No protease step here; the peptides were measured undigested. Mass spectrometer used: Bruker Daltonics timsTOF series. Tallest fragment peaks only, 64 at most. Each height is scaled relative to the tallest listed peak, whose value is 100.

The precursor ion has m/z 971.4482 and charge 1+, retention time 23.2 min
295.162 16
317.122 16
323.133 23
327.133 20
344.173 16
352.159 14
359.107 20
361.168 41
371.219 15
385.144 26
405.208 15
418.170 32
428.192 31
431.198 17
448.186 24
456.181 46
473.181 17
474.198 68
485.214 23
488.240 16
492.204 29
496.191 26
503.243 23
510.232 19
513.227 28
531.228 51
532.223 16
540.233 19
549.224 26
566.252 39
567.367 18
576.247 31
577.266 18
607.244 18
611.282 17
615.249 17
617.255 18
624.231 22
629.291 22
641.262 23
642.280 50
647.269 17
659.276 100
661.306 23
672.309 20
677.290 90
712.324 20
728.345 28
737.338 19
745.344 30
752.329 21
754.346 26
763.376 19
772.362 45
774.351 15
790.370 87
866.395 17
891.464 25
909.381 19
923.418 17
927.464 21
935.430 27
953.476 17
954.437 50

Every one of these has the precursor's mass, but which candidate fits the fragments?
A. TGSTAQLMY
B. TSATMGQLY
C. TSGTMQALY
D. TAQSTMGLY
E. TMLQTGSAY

Choose B, TSATMGQLY. Counting the matched b and y ions gives 1 for A, 8 for B, 3 for C, 3 for D and 1 for E.

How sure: firm, 99%
Identified fragments:
295.162	y2
317.122	internal-MGQ
361.168	b4
405.208	y3-H2O
418.170	internal-TMGQ
474.198	b5-H2O
492.204	b5
531.228	b6-H2O
532.223	b6-H2O+i
549.224	b6
611.282	y5
659.276	b7-H2O
677.290	b7
712.324	y6
772.362	b8-H2O
790.370	b8